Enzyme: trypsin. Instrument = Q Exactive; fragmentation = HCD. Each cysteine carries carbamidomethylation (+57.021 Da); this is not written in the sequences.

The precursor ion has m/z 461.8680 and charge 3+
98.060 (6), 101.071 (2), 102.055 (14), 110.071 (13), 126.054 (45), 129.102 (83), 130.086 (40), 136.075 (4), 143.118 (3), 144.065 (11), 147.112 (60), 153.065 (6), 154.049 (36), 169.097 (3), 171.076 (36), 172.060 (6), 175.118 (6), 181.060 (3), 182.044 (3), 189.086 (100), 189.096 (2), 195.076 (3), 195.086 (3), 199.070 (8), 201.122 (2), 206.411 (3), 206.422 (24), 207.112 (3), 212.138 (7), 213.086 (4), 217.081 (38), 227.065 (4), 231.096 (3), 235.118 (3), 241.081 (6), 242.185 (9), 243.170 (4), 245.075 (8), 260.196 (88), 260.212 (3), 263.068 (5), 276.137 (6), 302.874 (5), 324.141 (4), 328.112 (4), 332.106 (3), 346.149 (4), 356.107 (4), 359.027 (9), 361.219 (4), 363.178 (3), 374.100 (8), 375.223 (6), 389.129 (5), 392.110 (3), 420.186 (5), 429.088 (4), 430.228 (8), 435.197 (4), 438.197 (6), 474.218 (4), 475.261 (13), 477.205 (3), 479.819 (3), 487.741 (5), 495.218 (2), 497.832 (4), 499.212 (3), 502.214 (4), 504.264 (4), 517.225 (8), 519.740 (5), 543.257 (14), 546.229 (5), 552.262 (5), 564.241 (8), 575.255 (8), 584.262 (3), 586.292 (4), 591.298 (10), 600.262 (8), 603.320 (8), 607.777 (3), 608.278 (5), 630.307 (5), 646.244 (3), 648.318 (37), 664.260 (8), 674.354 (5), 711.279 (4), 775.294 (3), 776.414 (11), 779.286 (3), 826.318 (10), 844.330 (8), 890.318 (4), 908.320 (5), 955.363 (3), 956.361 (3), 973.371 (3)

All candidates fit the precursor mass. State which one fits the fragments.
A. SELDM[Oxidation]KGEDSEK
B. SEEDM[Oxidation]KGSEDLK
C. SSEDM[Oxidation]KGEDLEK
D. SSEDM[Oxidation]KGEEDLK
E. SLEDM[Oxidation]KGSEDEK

Candidate B.

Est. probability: 0.99
Ions assigned:
147.112  y1 +K
260.196  y2 +L
375.223  y3 +D
504.264  y4 +E
591.298  y5 +S
648.318  y6 +G
776.414  y7 +K
519.740  y9 2+ +DM[Oxidation]
584.262  y10 2+ +E
217.081  b2 +SE
129.102  y1-H2O
130.086  y1-NH3
242.185  y2-H2O
243.170  y2-NH3
630.307  y6-H2O
487.741  y9-CH4SO 2+
552.262  y10-CH4SO 2+
575.255  y10-H2O 2+
199.070  b2-H2O
328.112  b3-H2O
775.294  b7-H2O
189.086  a2
227.065  ED-H2O internal
245.075  ED internal
263.068  DM[Oxidation] internal
276.137  M[Oxidation]K internal
332.106  SED internal
374.100  EDM[Oxidation]-H2O internal
389.129  GSED internal
392.110  EDM[Oxidation] internal
102.055  imm(E)